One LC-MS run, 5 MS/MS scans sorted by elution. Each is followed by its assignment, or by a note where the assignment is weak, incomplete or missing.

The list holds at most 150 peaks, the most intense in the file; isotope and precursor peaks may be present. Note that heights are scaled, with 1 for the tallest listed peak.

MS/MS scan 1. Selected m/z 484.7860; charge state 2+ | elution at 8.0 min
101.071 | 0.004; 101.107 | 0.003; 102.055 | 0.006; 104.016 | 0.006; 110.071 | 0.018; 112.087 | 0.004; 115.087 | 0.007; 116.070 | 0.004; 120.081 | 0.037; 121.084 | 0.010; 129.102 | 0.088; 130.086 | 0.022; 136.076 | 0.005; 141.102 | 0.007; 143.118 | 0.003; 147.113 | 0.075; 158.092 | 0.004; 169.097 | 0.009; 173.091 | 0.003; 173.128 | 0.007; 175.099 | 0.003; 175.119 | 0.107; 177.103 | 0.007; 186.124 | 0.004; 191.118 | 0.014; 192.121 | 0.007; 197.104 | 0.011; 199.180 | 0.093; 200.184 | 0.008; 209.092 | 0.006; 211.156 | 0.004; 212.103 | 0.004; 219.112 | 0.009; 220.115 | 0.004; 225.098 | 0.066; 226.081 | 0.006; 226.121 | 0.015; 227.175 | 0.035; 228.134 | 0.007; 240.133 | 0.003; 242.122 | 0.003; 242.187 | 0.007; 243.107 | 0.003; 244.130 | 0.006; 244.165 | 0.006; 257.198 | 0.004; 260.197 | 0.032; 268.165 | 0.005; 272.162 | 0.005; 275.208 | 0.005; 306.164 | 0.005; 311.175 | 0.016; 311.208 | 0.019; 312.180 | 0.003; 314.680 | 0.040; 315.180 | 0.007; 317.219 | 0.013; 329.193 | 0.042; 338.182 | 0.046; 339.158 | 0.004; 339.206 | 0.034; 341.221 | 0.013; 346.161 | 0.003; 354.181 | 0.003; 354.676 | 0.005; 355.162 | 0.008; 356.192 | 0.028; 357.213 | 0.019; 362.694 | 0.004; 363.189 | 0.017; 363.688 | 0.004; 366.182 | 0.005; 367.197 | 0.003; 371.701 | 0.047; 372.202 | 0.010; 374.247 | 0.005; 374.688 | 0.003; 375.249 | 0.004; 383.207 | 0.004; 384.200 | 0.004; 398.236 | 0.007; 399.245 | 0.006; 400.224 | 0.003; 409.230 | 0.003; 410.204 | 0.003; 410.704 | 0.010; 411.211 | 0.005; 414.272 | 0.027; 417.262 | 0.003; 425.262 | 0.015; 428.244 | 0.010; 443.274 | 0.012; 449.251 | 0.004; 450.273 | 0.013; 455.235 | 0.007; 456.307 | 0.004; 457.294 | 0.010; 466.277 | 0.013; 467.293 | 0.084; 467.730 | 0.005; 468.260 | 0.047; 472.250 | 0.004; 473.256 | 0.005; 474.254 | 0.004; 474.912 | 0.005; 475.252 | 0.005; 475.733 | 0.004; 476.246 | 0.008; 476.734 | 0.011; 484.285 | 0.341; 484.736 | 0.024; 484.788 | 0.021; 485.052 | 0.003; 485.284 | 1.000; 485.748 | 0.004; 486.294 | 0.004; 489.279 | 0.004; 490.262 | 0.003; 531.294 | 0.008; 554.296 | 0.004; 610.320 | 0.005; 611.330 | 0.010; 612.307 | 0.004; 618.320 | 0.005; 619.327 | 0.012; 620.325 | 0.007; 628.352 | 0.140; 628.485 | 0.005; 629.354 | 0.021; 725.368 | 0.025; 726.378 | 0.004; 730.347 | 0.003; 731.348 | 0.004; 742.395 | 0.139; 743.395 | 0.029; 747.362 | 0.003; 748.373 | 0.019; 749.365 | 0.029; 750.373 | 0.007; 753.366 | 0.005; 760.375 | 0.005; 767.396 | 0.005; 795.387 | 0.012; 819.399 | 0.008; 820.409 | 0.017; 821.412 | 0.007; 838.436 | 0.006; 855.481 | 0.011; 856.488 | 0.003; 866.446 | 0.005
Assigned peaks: 175.119 y1 +R, 531.294 y4 +NNK, 628.352 y5 +P, 314.680 y5^2+, 742.395 y6 +N, 371.701 y6^2+, 855.481 y7 +I, 428.244 y7^2+, 227.175 b2 +LI, 341.221 b3 +N, 158.092 y1-17, 399.245 y3-18, 611.330 y5-17, 306.164 y5-17^2+, 725.368 y6-17, 363.189 y6-17^2+, 199.180 a2, 484.788 precursor^2+, 101.107 imm K, 112.087 imm R-17, 200.184 a2 M+1, 315.180 y5^2+ M+1, 363.688 y6-17^2+ M+1, 372.202 y6^2+ M+1, 629.354 y5 M+1, 726.378 y6-17 M+1, 743.395 y6 M+1, 856.488 y7 M+1
Top hit: LINPNNKR
Chance of being right: 0.99
Theoretical neutral mass: 967.5563 Da | Matched intensity: 23% | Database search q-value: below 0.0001

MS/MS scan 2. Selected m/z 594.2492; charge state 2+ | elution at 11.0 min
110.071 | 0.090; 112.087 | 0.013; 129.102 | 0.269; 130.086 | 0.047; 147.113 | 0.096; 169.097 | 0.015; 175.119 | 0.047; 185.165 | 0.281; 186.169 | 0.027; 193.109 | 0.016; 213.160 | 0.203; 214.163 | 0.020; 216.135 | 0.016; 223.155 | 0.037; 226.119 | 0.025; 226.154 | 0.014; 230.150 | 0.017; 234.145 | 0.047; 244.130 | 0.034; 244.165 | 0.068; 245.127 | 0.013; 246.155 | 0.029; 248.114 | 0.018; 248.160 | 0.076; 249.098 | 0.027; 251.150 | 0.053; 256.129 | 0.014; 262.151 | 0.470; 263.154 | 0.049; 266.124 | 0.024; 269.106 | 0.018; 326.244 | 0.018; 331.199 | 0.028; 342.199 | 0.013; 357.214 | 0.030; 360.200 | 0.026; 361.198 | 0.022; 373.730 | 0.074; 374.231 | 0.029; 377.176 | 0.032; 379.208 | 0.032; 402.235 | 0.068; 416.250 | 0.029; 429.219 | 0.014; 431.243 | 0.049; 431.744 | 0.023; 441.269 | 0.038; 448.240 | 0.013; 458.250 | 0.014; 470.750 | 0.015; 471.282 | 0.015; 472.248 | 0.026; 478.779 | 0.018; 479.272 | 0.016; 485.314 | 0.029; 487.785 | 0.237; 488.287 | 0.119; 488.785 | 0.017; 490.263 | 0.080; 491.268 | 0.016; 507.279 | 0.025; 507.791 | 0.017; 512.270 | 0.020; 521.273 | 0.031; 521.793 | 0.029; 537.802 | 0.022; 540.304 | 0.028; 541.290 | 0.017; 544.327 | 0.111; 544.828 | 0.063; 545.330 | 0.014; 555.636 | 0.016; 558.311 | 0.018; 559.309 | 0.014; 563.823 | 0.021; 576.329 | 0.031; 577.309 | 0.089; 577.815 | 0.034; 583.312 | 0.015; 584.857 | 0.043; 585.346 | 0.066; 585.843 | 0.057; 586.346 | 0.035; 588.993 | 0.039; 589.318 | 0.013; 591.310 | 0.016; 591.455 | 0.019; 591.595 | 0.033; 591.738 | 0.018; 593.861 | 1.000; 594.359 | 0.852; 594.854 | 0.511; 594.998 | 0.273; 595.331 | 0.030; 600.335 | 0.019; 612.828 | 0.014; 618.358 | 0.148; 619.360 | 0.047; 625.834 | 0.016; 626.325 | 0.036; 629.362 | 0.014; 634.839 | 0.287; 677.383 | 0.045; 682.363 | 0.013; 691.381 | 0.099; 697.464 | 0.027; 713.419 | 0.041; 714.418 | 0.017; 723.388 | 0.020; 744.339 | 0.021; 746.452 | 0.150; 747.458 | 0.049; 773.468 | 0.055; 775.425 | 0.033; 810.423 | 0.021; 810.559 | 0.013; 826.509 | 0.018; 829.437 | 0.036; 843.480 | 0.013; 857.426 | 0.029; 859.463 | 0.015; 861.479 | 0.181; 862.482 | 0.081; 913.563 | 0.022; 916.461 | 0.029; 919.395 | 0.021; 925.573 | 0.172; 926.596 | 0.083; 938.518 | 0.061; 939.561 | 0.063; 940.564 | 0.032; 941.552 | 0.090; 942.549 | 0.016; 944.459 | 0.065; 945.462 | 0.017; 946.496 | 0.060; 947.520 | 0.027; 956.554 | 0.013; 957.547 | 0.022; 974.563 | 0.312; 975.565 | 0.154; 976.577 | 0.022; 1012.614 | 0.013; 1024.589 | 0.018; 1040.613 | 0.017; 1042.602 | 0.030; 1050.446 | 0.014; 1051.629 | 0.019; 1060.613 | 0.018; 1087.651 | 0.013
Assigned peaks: 147.113 y1 +K, 919.395 y8, 1050.446 y9 +M, 269.106 b2 +HM, 129.102 y1-18, 130.086 y1-17, 244.130 y2-17, 110.071 imm H
Top hit: HMGEDWNGNK
Chance of being right: 0.60

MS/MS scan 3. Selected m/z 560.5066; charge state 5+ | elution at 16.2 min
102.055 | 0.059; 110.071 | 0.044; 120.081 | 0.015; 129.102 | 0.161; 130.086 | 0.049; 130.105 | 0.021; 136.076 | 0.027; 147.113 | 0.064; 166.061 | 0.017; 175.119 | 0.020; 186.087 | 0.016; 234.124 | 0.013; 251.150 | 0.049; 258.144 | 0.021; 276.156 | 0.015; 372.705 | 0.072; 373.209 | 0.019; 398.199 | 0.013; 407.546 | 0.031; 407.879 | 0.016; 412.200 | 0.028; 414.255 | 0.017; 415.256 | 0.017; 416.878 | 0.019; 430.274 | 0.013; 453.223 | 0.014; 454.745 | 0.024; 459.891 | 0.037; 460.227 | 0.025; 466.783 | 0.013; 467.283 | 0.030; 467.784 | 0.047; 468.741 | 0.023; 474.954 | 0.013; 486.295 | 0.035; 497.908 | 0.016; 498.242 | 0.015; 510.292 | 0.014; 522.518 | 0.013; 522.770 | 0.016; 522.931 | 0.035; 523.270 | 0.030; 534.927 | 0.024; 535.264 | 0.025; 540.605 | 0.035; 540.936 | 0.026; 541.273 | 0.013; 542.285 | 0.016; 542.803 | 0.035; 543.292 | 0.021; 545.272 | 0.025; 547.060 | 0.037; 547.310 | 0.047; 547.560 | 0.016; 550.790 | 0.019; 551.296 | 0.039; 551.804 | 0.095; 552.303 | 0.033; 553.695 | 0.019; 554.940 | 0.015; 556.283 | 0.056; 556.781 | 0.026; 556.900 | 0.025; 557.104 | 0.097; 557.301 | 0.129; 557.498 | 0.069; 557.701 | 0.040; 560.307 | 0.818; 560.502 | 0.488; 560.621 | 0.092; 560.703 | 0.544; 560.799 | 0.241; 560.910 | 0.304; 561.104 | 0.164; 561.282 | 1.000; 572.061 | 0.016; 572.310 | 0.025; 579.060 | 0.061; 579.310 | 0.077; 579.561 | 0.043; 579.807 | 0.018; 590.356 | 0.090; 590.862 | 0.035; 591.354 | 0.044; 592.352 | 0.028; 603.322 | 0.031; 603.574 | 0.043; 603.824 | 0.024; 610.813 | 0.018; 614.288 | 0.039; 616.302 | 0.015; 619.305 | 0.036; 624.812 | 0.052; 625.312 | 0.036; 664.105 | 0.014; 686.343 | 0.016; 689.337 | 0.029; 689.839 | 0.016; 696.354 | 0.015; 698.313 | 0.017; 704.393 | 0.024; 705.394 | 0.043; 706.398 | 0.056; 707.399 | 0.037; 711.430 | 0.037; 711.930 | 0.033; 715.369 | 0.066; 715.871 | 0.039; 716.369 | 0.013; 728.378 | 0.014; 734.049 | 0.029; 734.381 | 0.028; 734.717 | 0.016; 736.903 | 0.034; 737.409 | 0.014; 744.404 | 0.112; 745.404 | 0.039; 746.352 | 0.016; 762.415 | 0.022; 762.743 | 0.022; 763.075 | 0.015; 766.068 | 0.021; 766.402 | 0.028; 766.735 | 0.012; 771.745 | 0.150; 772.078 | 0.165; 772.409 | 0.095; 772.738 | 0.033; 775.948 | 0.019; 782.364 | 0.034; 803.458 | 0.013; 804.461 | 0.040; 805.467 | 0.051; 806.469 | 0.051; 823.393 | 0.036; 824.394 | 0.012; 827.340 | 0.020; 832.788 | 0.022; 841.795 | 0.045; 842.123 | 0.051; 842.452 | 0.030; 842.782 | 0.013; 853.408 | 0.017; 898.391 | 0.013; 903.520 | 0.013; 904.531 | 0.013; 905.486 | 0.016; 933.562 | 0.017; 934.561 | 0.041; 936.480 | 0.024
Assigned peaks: 147.113 y1 +K, 276.156 y2 +E, 486.295 y4 +PL, 590.356 y10^2+, 711.430 y12^2+ +NK, 775.948 y13^2+ +E, 614.288 b5, 556.283 b9^2+, 624.812 b10^2+ +H, 416.878 b10^3+, 689.337 b11^2+ +E, 459.891 b11^3+, 746.352 b12^2+ +N, 497.908 b12^3+, 540.605 b13^3+ +K, 696.354 b17^3+, 734.049 b18^3+ +L, 771.745 b19^3+ +L, 841.795 b21^3+ +PL, 129.102 y1-18, 130.086 y1-17, 258.144 y2-18, 234.124 b4-18^2+, 616.302 b10-17^2+, 556.900 precursor-18^5+, 557.104 precursor-17^5+, 560.502 precursor^5+, 102.055 imm E, 110.071 imm H, 130.105 y1-18 M+1, 460.227 b11^3+ M+1, 498.242 b12^3+ M+1, 540.936 b13^3+ M+1, 541.273 b13^3+ M+2, 556.781 b9^2+ M+1, 557.301 precursor-17^5+ M+1, 557.498 precursor-17^5+ M+2, 557.701 precursor-17^5+ M+3, 560.703 precursor^5+ M+1, 590.862 y10^2+ M+1, 625.312 b10^2+ M+1, 689.839 b11^2+ M+1, 711.930 y12^2+ M+1, 734.381 b18^3+ M+1, 734.717 b18^3+ M+2, 772.078 b19^3+ M+1, 772.409 b19^3+ M+2, 772.738 b19^3+ M+3, 842.123 b21^3+ M+1, 842.452 b21^3+ M+2, 842.782 b21^3+ M+3
Top hit: ARQEELRNNHENKPVRDLLPLEK
Chance of being right: 0.99
Theoretical neutral mass: 2797.4947 Da | Matched intensity: 38% | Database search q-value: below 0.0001
Apparently also in the isolation window: HIMAMGGEAYSQEGAK (3+, m/z 560.59): 251.150 b2, 619.305 y6, 698.313 b7, 782.364 y7, 853.408 y8, 898.391 b9

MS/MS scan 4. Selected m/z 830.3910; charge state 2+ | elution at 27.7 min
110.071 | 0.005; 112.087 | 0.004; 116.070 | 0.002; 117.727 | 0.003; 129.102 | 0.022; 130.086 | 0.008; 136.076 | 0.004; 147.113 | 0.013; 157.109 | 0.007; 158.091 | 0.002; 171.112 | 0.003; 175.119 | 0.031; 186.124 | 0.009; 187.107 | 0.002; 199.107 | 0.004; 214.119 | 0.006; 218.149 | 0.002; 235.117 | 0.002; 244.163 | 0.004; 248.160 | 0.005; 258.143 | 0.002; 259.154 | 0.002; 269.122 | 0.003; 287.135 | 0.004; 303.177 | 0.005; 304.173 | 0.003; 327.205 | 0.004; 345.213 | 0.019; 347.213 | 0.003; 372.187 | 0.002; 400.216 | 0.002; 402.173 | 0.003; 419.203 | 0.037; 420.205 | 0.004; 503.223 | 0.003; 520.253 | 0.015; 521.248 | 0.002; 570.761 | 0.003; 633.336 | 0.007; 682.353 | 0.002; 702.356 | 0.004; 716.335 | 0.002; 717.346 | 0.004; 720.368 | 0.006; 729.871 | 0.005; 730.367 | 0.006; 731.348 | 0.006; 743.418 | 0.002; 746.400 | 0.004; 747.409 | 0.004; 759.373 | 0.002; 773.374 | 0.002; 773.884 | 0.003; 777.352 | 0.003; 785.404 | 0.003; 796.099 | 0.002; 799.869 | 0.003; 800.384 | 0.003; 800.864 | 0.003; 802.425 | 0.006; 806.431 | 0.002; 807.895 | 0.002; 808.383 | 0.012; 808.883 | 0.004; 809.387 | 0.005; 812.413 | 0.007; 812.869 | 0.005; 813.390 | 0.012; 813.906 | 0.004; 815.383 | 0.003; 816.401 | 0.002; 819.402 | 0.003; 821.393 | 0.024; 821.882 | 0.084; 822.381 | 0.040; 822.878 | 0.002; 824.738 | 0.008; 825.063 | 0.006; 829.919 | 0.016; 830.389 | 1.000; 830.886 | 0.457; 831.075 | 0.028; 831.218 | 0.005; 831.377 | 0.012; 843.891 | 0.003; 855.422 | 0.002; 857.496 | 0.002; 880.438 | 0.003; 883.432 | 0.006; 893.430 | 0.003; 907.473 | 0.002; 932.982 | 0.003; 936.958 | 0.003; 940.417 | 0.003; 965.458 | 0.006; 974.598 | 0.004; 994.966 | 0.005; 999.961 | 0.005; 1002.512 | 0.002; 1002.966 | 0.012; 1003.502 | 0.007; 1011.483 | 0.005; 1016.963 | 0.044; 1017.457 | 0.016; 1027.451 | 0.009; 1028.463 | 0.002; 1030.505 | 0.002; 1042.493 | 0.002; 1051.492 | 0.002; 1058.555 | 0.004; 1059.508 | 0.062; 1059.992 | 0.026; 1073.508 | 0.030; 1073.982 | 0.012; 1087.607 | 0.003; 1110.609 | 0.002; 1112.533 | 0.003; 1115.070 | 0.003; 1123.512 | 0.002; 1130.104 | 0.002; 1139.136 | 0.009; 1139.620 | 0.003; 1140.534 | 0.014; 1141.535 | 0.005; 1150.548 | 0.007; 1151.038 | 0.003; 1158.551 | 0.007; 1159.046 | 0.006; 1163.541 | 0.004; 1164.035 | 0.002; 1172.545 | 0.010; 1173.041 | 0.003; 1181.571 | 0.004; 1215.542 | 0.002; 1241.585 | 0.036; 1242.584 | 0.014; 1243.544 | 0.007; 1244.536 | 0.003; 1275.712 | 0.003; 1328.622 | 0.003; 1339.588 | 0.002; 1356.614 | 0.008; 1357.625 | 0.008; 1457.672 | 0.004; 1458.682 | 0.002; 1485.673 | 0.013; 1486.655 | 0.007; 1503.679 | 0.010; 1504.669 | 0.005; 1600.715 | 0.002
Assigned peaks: 175.119 y1 +R, 777.352 y6, 940.417 y7 +Y, 1027.451 y8 +S, 1241.585 y10 +TI, 1503.679 y12 +FD, 304.173 b2 +RF, 419.203 b3 +D, 520.253 b4 +T, 633.336 b5 +I, 720.368 b6 +S, 883.432 b7 +Y, 1011.483 b8 +Q, 1140.534 b9 +E, 1243.544 b10 +C, 1356.614 b11 +L, 1485.673 b12 +E, 157.109 y1-18, 158.091 y1-17, 287.135 y2-17, 400.216 y3-17, 1486.655 y12-17, 402.173 b3-17, 503.223 b4-17, 702.356 b6-18, 1123.512 b9-17, 1339.588 b11-17, 1112.533 a9, 1215.542 a10, 1328.622 a11, 1457.672 a12, 821.393 precursor-18^2+, 821.882 precursor-17^2+, 830.389 precursor^2+, 112.087 imm R-17, 136.076 imm Y, 420.205 b3 M+1, 822.381 precursor-17^2+ M+1, 822.878 precursor-17^2+ M+2, 830.886 precursor^2+ M+1, 1028.463 y8 M+1, 1141.535 b9 M+1, 1242.584 y10 M+1, 1357.625 b11 M+1, 1458.682 a12 M+1
Top hit: RFDTISYQECLER
Chance of being right: 0.99
Theoretical neutral mass: 1658.7723 Da | Matched intensity: 74% | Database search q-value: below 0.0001

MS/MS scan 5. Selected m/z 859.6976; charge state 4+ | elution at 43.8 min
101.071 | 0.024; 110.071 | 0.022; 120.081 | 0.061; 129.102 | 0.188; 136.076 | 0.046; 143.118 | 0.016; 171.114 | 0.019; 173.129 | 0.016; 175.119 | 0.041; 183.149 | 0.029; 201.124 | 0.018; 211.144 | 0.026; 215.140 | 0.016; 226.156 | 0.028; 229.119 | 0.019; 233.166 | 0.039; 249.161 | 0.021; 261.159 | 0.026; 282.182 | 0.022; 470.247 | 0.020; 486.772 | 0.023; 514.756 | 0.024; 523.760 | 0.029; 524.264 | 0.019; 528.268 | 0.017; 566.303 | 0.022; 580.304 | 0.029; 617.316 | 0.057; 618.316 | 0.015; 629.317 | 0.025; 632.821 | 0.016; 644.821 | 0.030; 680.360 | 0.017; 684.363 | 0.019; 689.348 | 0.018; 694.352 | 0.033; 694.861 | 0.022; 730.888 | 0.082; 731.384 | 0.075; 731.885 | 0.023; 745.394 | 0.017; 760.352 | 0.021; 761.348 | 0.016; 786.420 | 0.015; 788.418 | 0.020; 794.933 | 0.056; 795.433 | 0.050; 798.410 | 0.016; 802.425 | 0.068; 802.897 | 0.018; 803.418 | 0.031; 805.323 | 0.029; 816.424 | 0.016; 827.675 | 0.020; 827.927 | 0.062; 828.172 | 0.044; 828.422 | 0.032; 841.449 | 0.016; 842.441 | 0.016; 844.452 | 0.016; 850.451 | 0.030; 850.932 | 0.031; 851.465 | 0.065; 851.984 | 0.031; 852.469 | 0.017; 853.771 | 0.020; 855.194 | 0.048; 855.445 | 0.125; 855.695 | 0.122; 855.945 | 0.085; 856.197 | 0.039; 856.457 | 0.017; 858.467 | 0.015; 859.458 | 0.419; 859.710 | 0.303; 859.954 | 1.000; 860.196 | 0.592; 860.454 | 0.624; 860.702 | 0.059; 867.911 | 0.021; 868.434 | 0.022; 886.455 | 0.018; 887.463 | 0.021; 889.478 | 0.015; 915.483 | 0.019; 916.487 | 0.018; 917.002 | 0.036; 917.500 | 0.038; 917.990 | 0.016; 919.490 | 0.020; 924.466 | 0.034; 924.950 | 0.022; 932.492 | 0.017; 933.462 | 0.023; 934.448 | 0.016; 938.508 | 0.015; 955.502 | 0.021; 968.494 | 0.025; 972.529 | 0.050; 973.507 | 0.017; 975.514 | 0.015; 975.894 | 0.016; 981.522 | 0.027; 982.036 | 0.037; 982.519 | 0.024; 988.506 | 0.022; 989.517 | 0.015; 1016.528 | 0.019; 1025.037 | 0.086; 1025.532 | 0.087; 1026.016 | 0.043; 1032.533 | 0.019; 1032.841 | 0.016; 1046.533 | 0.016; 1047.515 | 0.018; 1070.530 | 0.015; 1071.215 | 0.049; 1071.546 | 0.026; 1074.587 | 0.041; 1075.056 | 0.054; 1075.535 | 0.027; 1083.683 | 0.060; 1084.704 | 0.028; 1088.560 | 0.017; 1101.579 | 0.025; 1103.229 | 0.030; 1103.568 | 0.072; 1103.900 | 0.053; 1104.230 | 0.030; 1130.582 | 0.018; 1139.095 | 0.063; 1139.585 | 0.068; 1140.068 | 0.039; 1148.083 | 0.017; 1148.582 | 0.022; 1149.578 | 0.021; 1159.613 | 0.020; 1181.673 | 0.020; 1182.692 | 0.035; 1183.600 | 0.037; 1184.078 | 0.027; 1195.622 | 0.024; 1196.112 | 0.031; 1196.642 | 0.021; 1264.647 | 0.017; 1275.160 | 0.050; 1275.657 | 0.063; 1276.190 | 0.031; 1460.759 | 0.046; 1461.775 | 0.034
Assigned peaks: 175.119 y1 +R, 470.247 y4 +ASH, 617.316 y5 +F, 802.425 y7 +GK, 972.529 y9 +GL, 486.772 y9^2+, 1101.579 y10 +E, 1264.647 y11 +Y, 632.821 y11^2+, 1460.759 y13 +PV, 730.888 y13^2+, 794.933 y14^2+ +K, 851.465 y15^2+ +L, 917.002 y16^2+ +M, 981.522 y17^2+ +E, 1025.037 y18^2+ +S, 1074.587 y19^2+ +V, 1139.095 y20^2+ +E, 1195.622 y21^2+ +I, 1032.533 y27^3+, 1103.229 y29^3+ +PD, 827.675 y29^4+, 226.156 b2 +KP, 805.323 b7, 1046.533 b9 +KL, 523.760 b9^2+, 1159.613 b10 +I, 580.304 b10^2+, 644.821 b11^2+ +E, 694.352 b12^2+ +V, 867.911 b15^2+ +SEM, 924.466 b16^2+ +L, 988.506 b17^2+ +K, 955.502 y9-17, 786.420 y14-17^2+, 1016.528 y18-17^2+, 1130.582 y20-17^2+, 514.756 b9-18^2+, 855.194 precursor-18^4+, 855.445 precursor-17^4+, 143.118 internal GL-28, 171.114 internal GL, 201.124 internal EV-28, 229.119 internal EV, 110.071 imm H, 120.081 imm F, 136.076 imm Y, 524.264 b9^2+ M+1, 618.316 y5 M+1, 731.384 y13^2+ M+1, 731.885 y13^2+ M+2, 795.433 y14^2+ M+1, 827.927 y29^4+ M+1, 828.172 y29^4+ M+2, 828.422 y29^4+ M+3, 855.695 precursor-17^4+ M+1, 855.945 precursor-17^4+ M+2, 856.197 precursor-17^4+ M+3, 917.500 y16^2+ M+1, 1025.532 y18^2+ M+1, 1103.568 y29^3+ M+1, 1103.900 y29^3+ M+2, 1104.230 y29^3+ M+3, 1461.775 y13 M+1
Top hit: KPDYDADKLIEVSEMLKPVYEGLGKFASHR
Chance of being right: 0.99
Theoretical neutral mass: 3434.7544 Da | Matched intensity: 33% | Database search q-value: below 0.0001

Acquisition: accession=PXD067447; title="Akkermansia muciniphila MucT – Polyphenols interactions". Sample species: Akkermansia muciniphila ATCC BAA-835. Sample conditions: strain: MucT (ATCC BAA-835); material: cells; medium: basal medium; treatment: vehicle control; time: 21 h. For digestion, trypsin was used. Instrument: Orbitrap Exploris 480, HCD.